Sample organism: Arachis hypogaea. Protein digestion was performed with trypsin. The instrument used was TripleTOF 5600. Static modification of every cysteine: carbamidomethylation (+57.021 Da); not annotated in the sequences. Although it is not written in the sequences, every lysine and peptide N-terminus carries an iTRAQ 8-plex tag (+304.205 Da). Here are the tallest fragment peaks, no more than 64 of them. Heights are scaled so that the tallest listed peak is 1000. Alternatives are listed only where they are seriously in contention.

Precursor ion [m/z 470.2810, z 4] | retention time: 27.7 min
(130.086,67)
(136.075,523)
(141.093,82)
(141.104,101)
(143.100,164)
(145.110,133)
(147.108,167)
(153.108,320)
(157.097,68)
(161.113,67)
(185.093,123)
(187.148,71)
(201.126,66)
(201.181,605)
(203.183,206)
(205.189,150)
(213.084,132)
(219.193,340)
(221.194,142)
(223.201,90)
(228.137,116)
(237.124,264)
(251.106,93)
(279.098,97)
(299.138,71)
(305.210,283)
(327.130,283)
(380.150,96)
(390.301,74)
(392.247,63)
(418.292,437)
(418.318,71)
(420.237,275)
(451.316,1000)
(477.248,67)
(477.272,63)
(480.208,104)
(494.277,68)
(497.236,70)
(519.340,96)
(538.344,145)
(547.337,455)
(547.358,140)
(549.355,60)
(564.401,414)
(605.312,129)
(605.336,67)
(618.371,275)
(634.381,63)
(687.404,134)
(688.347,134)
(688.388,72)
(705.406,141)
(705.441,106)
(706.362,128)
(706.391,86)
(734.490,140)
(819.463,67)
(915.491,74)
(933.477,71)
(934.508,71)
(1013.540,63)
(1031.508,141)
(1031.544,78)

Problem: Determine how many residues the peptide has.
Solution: It has 12 residues.

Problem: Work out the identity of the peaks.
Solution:
ion	m/z
cleaved tag	305.210
int PDN	327.130
a1	390.301
b1	418.292
y1	451.316
int PDNIG	497.236
a2	519.340
b2	547.337
y2	564.401
b3	618.371
b4-H2O	687.404
b4	705.406
b7	1031.544

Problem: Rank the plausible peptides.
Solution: LEASPDNIGILK - 99%

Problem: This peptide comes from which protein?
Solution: Thioredoxin-like protein Clot (Ahy_A07g036163, A0A444Y1T0), residues 61 to 72.

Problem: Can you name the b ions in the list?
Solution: b1, b2, b3, b4 and b7.

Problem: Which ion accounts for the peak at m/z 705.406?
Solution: m/z: 705.406 | Ion: b4 | Description: the first 4 residues (LEAS), charge 1+

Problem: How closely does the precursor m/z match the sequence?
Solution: The expected m/z is 470.2844, making the error -7.1 ppm.